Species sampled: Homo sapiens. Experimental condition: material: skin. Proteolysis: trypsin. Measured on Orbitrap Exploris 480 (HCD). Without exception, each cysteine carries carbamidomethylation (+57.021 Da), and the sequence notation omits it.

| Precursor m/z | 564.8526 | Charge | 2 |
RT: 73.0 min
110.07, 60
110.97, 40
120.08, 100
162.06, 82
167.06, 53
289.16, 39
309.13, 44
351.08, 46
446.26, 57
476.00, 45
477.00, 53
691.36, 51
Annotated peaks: y4 = 446.26
Assignment: VKVVSGIDLAK, low
Observed mass: 1127.691 Da